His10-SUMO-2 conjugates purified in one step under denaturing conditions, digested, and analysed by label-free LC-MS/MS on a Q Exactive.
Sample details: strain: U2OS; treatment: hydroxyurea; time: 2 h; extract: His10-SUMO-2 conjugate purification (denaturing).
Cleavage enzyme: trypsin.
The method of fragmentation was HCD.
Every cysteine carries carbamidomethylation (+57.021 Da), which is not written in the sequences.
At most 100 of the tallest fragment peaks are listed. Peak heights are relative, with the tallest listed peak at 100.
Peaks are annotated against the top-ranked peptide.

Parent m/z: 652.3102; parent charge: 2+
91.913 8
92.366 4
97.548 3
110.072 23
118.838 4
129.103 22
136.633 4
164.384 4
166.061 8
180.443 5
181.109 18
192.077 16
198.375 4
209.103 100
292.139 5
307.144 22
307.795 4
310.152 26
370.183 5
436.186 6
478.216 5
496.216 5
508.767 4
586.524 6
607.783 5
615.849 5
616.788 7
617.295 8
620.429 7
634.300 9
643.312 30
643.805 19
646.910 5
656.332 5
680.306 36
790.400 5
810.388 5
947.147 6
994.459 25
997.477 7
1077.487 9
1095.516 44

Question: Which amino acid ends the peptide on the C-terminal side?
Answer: Lysine (K).

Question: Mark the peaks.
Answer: y(2)+ +CK = 307.144, y(3)+ +E = 436.186, y(5)+ +PF = 680.306, y(8)+ +GEK = 994.459, y(9)+ +T = 1095.516, y(10)++ +H = 616.788, b(2)+ +AH = 209.103, b(3)+ +T = 310.152, b(5)+ +GE = 496.216, b(9)+ = 997.477, y(1)-H2O+ = 129.103, y(6)-H2O+ = 790.400, y(10)-H2O++ = 607.783, b(3)-H2O+ = 292.139, a(2)+ = 181.109, precursor-H2O++ = 643.312, Imm-H = 110.072, y(10)++ iso1 = 617.295

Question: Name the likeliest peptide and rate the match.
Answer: AHTGEKPFECK (high)

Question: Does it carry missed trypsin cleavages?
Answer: It has none.

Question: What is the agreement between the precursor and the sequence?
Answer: The m/z calculates to 652.3086, so the error is +2.4 ppm.